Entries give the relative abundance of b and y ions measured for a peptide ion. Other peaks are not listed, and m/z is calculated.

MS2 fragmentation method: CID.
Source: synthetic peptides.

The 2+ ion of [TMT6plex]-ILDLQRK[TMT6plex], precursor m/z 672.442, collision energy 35
343.254; 17 = b1
376.276; 51 = y1
387.263; 44 = y4 2+
444.777; 7 = y5 2+
456.338; 12 = b2
484.808; 7 = b6 2+
501.319; 3 = y6 2+
532.377; 4 = y2
571.365; 100 = b3
660.435; 8 = y3
684.449; 3 = b4
773.519; 90 = y4
812.508; 6 = b5
888.546; 10 = y5
968.609; 37 = b6
1001.630; 26 = y6

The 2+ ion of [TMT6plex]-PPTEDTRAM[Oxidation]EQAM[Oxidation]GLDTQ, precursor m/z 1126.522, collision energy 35
654.366; 10 = b4
769.393; 71 = b5
945.450; 10 = b15 2+
1002.964; 100 = b16 2+
1026.542; 10 = b7
1053.488; 33 = b17 2+
1097.579; 10 = b8
1483.652; 24 = y13

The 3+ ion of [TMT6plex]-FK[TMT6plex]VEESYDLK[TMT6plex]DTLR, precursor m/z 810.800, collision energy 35
288.203; 2 = y2
367.752; 2 = b2 2+
377.239; 5 = b1
389.251; 31 = y3
431.271; 2 = y5 2+
481.807; 6 = b4 2+
487.813; 48 = y6 2+
504.278; 5 = y4
545.327; 3 = y7 2+
546.329; 5 = b5 2+
589.845; 6 = b6 2+
670.375; 24 = y9 2+
671.376; 5 = b7 2+
728.890; 16 = b8 2+
734.497; 18 = b2
785.432; 10 = b9 2+
799.417; 11 = y11 2+
833.565; 5 = b3
848.951; 5 = y12 2+
861.536; 3 = y5
962.608; 11 = b4
964.061; 11 = b10 2+
974.620; 11 = y6
1021.574; 100 = b11 2+
1027.580; 6 = y13 2+
1072.098; 5 = b12 2+
1089.646; 3 = y7
1091.650; 15 = b5
1128.640; 19 = b13 2+
1178.682; 2 = b6
1252.710; 2 = y8
1339.742; 3 = y9
1341.745; 3 = b7
1456.772; 23 = b8

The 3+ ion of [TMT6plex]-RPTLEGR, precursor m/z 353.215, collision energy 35
175.119; 9 = y1
193.639; 18 = b1 2+
232.140; 82 = y2
237.637; 5 = y4 2+
292.690; 9 = b3 2+
336.687; 41 = y6 2+
361.183; 36 = y3
386.271; 9 = b1
413.753; 100 = b5 2+
442.264; 27 = b6 2+
474.267; 32 = y4
575.315; 9 = y5
672.367; 14 = y6

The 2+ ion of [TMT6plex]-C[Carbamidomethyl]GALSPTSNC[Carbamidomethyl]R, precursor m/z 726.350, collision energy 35
319.140; 1 = y5 2+
335.150; 3 = y2
390.201; 33 = b1
411.182; 1 = y7 2+
447.222; 23 = b2
449.193; 4 = y3
467.724; 1 = y8 2+
503.243; 4 = y9 2+
518.259; 72 = b3
531.753; 1 = y10 2+
536.225; 13 = y4
631.344; 100 = b4
637.272; 11 = y5
734.325; 49 = y6
815.428; 2 = b6
821.357; 66 = y7
916.476; 30 = b7
934.441; 43 = y8
1003.508; 13 = b8
1005.478; 16 = y9
1062.500; 64 = y10
1117.551; 16 = b9
1277.582; 22 = b10

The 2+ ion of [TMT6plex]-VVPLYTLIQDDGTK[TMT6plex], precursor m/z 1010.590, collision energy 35
329.239; 3 = b1
376.276; 2 = y1
428.307; 5 = b2
534.345; 7 = y3
638.444; 2 = b4
649.372; 4 = y4
691.872; 1 = y10 2+
764.399; 2 = y5
796.940; 1 = y12 2+
801.507; 2 = b5
892.457; 100 = y6
902.555; 2 = b6
1118.625; 1 = y8
1128.723; 2 = b8
1219.673; 3 = y9
1371.808; 2 = b10
1382.736; 1 = y10
1486.835; 3 = b11
1592.873; 8 = y12
1691.942; 2 = y13

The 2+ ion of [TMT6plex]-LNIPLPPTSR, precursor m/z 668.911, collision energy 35
262.151; 1 = y2
343.254; 14 = b1
457.297; 43 = b2
460.251; 4 = y4
497.788; 10 = y9 2+
557.304; 25 = y5
570.381; 53 = b3
767.441; 100 = y7
780.518; 48 = b5
877.571; 1 = b6
880.525; 12 = y8
994.568; 30 = y9
1075.671; 1 = b8
1162.703; 4 = b9

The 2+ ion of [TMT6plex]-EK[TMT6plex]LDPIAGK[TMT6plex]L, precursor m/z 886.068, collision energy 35
359.213; 2 = b1
489.360; 1 = y2
528.337; 2 = y8 2+
546.381; 7 = y3
613.381; 1 = b7 2+
617.418; 7 = y4
641.892; 2 = b8 2+
706.966; 11 = y9 2+
716.471; 5 = b2
730.502; 1 = y5
820.521; 23 = b9 2+
827.555; 96 = y6
829.555; 20 = b3
942.582; 5 = y7
944.582; 100 = b4
1055.666; 3 = y8
1154.719; 4 = b6
1225.756; 5 = b7
1282.777; 1 = b8
1412.924; 1 = y9

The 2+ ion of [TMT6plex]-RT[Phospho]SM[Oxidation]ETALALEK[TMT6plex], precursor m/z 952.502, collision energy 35
376.276; 76 = y1
386.271; 13 = b1
487.808; 2 = y7 2+
505.318; 46 = y2
516.225; 2 = b6 2+
552.329; 3 = y8 2+
567.285; 5 = b2
608.286; 3 = b8 2+
618.402; 60 = y3
643.804; 4 = b9 2+
654.317; 3 = b3
689.440; 66 = y4
700.346; 7 = b10 2+
759.870; 1 = y11 2+
764.868; 28 = b11 2+
801.353; 20 = b4
802.524; 31 = y5
873.561; 100 = y6
930.395; 70 = b5
974.608; 70 = y7
1031.443; 3 = b6
1102.480; 14 = b7
1103.651; 24 = y8
1215.564; 31 = b8
1250.686; 10 = y9
1286.601; 25 = b9
1337.718; 72 = y10
1399.685; 27 = b10
1518.732; 11 = y11
1528.728; 52 = b11

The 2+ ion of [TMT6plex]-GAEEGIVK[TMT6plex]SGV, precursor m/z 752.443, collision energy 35
287.192; 8 = b1
358.229; 16 = b2
444.789; 3 = y7 2+
487.271; 44 = b3
509.311; 2 = y8 2+
573.832; 5 = y9 2+
609.351; 6 = y10 2+
616.314; 52 = b4
619.398; 62 = y4
621.877; 100 = b8 2+
665.393; 72 = b9 2+
673.335; 41 = b5
693.903; 67 = b10 2+
718.466; 51 = y5
786.419; 52 = b6
831.550; 11 = y6
885.488; 45 = b7
888.572; 62 = y7
1017.614; 40 = y8
1146.657; 16 = y9
1217.694; 8 = y10
1242.746; 2 = b8
1329.778; 8 = b9

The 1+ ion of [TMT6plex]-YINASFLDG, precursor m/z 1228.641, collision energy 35
393.234; 50 = b1
451.219; 3 = y4
506.318; 87 = b2
609.288; 7 = y6
620.361; 83 = b3
691.398; 83 = b4
723.331; 3 = y7
778.430; 100 = b5
836.415; 13 = y8
925.498; 93 = b6
1038.582; 73 = b7
1153.609; 60 = b8

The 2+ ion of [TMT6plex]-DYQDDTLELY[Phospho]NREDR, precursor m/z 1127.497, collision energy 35
345.197; 17 = b1
419.188; 3 = y3
508.260; 4 = b2
575.290; 1 = y4
587.748; 2 = y8 2+
636.319; 8 = b3
644.290; 2 = y9 2+
689.333; 3 = y5
751.346; 100 = b4
752.327; 23 = y11 2+
809.841; 4 = y12 2+
866.373; 99 = b5
873.870; 4 = y13 2+
918.406; 1 = b12 2+
932.362; 10 = y6
955.402; 53 = y14 2+
967.421; 7 = b6
982.927; 6 = b13 2+
1040.441; 26 = b14 2+
1045.446; 18 = y7
1080.505; 40 = b7
1174.489; 6 = y8
1209.547; 25 = b8
1287.573; 5 = y9
1322.631; 9 = b9
1388.621; 48 = y10
1503.648; 37 = y11
1565.661; 4 = b10
1618.674; 3 = y12
1679.704; 4 = b11
1909.796; 15 = y14
1964.848; 6 = b13

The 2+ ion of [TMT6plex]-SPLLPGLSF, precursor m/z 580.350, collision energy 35
253.118; 12 = y2
520.277; 84 = y5
527.339; 5 = b3
633.361; 4 = y6
640.423; 100 = b4
794.497; 4 = b6
907.581; 24 = b7
994.613; 1 = b8

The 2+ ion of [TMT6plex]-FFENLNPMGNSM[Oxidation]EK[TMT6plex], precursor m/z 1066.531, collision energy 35
376.276; 27 = y1
377.239; 17 = b1
505.318; 7 = y2
524.307; 10 = b2
652.354; 7 = y3
653.350; 23 = b3
739.386; 7 = y4
740.360; 7 = y11 2+
767.393; 23 = b4
804.882; 7 = y12 2+
853.429; 7 = y5
878.416; 13 = y13 2+
880.477; 33 = b5
910.450; 27 = y6
994.520; 100 = b6
1041.491; 7 = y7
1091.572; 7 = b7
1138.543; 43 = y8
1222.613; 17 = b8
1252.586; 20 = y9
1279.634; 7 = b9
1365.670; 7 = y10
1393.677; 7 = b10
1479.713; 10 = y11
1480.709; 10 = b11
1627.745; 3 = b12
1755.824; 3 = y13
1756.787; 10 = b13